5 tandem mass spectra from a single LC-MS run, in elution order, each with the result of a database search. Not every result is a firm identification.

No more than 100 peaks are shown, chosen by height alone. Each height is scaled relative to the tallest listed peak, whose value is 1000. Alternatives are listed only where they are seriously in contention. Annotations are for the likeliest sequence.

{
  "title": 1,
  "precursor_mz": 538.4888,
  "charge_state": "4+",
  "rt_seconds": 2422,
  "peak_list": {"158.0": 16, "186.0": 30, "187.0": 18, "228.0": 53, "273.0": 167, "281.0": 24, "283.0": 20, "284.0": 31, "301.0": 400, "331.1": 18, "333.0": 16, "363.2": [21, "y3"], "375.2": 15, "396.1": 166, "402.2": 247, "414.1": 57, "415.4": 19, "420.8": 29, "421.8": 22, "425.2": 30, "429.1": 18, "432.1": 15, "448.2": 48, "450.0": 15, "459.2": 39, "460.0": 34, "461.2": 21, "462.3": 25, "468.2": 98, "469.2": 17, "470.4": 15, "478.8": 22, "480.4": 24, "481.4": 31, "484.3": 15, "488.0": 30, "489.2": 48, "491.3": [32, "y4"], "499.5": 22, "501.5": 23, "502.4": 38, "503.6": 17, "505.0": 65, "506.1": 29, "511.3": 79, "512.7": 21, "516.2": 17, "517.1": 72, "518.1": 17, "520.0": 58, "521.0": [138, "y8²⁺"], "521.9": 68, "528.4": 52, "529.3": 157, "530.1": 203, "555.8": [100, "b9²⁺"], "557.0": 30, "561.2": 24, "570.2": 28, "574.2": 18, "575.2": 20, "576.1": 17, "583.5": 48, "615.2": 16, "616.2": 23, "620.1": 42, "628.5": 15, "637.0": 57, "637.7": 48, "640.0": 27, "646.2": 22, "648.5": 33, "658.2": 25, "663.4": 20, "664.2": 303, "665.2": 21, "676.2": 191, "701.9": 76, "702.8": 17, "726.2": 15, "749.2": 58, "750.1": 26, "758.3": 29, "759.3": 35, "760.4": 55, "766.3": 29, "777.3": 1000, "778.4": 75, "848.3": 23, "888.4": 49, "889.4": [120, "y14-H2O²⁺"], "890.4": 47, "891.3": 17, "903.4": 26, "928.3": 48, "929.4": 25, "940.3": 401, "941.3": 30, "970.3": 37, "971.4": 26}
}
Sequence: HDCDLLREQYEEEQESK - very low
Precursor neutral mass: 2149.926 Da

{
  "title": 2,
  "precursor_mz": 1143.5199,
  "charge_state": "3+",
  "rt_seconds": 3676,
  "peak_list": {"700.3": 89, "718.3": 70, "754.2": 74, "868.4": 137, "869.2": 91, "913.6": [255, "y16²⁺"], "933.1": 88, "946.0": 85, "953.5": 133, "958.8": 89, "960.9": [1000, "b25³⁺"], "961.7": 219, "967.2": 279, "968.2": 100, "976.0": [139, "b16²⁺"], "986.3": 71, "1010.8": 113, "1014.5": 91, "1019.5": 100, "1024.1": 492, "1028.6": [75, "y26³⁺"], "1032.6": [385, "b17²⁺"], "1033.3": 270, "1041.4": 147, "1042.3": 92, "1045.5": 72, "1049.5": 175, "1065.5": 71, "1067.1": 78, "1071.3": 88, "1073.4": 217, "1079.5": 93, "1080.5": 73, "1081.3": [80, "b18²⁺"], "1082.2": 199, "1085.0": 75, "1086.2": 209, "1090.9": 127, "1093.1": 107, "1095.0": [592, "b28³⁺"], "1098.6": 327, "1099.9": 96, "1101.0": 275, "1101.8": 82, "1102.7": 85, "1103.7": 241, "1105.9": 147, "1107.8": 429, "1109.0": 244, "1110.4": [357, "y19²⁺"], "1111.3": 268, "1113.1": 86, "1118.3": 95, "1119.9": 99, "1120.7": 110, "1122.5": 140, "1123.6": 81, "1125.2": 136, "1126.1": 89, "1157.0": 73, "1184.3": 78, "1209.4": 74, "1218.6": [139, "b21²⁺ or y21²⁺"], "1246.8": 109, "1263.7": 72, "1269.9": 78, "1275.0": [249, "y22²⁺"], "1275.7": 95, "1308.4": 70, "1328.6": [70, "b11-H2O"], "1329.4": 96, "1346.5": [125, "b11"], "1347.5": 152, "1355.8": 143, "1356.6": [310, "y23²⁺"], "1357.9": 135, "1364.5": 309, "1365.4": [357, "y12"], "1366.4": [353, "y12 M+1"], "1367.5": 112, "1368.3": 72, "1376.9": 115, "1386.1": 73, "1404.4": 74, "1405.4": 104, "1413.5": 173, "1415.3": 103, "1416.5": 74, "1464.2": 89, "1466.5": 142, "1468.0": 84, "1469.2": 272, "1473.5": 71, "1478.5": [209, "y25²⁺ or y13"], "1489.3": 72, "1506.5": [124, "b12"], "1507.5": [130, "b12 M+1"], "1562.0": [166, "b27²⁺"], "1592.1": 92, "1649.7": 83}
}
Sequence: ESEKENYLSEHC(cam)PPLHIPGSMSEVQ(deam)ELC(cam)K - low
Precursor neutral mass: 3427.538 Da

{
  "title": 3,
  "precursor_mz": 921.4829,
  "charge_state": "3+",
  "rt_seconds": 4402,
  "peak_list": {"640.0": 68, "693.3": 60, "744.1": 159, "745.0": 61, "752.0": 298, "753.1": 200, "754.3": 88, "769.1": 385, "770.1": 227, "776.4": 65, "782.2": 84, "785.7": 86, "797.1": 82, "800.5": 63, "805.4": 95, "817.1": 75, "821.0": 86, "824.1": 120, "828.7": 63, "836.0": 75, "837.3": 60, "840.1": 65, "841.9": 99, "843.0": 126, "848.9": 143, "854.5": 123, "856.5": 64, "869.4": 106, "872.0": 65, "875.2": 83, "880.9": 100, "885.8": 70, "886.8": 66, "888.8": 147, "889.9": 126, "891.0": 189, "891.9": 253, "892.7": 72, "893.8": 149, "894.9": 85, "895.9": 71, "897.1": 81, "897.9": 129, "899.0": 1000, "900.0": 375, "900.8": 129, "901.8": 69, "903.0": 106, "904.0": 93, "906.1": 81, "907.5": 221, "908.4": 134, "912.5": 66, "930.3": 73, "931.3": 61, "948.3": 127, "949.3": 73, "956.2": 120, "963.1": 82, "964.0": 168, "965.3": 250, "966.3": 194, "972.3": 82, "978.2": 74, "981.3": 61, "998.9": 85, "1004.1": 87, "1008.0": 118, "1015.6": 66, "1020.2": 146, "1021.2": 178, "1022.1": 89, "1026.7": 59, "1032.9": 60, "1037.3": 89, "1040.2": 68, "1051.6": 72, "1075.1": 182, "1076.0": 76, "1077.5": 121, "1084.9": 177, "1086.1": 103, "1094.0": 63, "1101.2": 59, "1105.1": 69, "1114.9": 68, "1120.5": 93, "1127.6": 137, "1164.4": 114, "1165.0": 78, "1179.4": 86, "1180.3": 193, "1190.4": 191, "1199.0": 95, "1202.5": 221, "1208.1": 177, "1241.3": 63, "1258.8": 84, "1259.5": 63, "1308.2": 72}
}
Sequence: no confident match
Precursor neutral mass: 2761.427 Da

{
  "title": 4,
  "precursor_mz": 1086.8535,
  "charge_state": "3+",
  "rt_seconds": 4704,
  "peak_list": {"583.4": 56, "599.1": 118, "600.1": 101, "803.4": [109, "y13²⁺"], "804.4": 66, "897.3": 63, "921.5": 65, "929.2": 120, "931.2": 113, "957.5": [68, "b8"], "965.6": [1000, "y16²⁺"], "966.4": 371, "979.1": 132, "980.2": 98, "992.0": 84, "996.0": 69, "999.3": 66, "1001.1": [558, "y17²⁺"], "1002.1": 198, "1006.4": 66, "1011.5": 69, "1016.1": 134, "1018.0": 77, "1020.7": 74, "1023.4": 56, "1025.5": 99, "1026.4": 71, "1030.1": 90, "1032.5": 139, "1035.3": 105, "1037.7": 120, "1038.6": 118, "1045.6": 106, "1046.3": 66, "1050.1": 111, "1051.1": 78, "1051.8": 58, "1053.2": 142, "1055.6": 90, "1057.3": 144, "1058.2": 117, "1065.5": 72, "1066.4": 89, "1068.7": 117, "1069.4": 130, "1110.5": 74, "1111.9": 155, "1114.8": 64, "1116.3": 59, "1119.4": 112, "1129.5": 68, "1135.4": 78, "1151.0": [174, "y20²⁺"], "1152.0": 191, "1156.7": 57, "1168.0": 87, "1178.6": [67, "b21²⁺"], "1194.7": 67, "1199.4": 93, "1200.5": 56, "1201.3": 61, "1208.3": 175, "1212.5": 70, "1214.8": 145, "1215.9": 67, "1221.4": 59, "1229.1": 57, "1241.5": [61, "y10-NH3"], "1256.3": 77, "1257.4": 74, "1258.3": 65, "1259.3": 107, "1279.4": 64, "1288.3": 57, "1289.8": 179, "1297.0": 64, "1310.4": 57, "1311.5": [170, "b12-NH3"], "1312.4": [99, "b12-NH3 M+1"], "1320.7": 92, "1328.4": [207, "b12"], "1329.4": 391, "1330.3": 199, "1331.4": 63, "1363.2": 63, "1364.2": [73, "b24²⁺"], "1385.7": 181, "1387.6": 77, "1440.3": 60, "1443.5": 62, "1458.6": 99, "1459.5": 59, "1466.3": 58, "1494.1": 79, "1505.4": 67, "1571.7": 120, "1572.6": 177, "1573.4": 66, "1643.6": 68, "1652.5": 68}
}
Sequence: AMDDTFYLSNVAPQVPHLNQNAWNNLER selected as M+1 - moderate; AMDDTFYLSNVAPQ(deam)VPHLNQNAWNNLER - very low; AMDDTFYLSN(deam)VAPQVPHLNQNAWNNLER - very low
Precursor neutral mass: 3257.539 Da (M+1 peak)

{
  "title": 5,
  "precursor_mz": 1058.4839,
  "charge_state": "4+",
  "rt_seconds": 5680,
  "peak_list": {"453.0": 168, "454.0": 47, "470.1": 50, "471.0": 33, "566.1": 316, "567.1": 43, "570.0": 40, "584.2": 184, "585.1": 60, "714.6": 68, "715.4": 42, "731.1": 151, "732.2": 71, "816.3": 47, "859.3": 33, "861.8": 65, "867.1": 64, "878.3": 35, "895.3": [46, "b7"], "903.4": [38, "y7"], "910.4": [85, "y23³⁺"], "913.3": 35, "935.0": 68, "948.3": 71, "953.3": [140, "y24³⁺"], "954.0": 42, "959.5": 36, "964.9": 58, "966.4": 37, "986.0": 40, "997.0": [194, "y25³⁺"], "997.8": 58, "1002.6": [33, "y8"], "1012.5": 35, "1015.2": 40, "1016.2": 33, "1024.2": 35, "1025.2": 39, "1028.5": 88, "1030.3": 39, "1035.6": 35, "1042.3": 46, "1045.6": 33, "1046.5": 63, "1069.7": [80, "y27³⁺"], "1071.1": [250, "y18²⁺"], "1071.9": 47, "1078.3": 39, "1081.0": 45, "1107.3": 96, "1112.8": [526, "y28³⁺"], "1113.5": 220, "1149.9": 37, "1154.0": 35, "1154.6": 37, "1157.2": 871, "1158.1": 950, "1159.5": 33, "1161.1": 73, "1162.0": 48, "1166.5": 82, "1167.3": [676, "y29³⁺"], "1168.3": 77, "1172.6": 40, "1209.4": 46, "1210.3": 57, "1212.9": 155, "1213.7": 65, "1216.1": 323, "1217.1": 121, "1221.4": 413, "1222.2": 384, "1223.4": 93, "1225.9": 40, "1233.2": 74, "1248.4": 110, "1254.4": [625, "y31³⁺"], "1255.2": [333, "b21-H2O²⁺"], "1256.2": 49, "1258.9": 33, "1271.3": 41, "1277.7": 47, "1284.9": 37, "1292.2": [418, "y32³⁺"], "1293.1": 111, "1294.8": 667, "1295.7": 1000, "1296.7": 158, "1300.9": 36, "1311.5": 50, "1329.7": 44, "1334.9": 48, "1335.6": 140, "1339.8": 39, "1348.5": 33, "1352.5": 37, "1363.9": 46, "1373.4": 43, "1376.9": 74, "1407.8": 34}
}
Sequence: LNEIDFYEAFMEEPM(ox)TIPDKPNSEEEIVSFVEEHR selected as M+1 - moderate; LNEIDFYEAFM(ox)EEPMTIPDKPN(deam)SEEEIVSFVEEHR - very low
Precursor neutral mass: 4229.906 Da (M+1 peak)

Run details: The digesting enzyme was trypsin. Fragmented using CID. MS2 resolution: low (0.5 m/z tolerance).